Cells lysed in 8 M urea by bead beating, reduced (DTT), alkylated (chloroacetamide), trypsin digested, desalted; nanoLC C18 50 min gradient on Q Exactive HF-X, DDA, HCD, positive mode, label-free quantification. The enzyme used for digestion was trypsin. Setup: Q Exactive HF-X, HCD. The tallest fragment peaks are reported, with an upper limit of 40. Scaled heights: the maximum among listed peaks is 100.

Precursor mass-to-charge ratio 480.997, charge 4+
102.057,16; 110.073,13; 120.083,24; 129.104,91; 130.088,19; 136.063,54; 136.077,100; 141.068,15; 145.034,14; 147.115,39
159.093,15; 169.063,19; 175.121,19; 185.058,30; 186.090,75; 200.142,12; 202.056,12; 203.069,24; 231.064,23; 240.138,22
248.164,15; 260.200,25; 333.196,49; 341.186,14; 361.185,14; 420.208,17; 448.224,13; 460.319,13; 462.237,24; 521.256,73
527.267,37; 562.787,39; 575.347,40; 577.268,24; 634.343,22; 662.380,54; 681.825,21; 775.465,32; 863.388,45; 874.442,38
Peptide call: KLNQHVMSDAYLTNMR, high
Mods: none; Theoretical neutral mass: 1919.9346 Da; Explained intensity: 26%; Bond coverage: 6 of 15; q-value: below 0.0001; Observed mass: 1919.959 Da; Order not fixed by the main ion series: K1-D9, N14-M15
Peak annotations: 110.073 -> Imm-H, 136.077 -> Imm-Y, 175.121 -> y1, 420.208 -> y3, 521.256 -> y4, 527.267 -> b9 2+, 562.787 -> b10 2+, 634.343 -> y5